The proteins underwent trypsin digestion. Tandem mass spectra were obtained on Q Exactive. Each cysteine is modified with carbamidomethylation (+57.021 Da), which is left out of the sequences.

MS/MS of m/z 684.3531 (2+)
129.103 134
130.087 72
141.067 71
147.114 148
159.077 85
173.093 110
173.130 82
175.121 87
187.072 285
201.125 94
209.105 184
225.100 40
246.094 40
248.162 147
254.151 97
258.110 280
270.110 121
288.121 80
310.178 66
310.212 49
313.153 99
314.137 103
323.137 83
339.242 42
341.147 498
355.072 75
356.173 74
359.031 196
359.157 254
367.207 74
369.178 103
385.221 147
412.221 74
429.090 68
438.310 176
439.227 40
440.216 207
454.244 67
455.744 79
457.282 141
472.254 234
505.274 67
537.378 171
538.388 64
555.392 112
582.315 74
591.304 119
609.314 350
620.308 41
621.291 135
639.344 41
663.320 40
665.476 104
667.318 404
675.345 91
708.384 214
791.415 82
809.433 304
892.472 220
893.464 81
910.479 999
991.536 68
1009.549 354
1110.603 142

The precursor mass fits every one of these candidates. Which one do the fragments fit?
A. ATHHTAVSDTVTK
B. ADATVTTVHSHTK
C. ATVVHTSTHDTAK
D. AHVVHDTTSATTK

ADATVTTVHSHTK, option B.

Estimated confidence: 0.99
Annotation:
  910.479 y8
  341.147 b4-H2O
  1009.549 y9
  609.314 y5
  809.433 y7
  187.072 b2
  258.110 b3
  359.157 b4
  472.254 y4
  892.472 y8-H2O
  708.384 y6
  440.216 b5-H2O
  147.114 y1
  248.162 y2
  385.221 y3
  1110.603 y10
  129.103 y1-H2O
  270.110 internal DAT-H2O
  591.304 y5-H2O
  173.093 internal AT
  201.125 internal TV
  675.345 p-H2O²⁺
  159.077 a2
  173.130 internal TV-CO
  791.415 y7-H2O
  288.121 internal DAT
  455.744 y8²⁺
  582.315 y11-H2O²⁺
  367.207 y3-H2O
  130.087 y1-NH3
  991.536 y9-H2O
  505.274 y9²⁺
  454.244 y4-H2O
  225.100 internal HS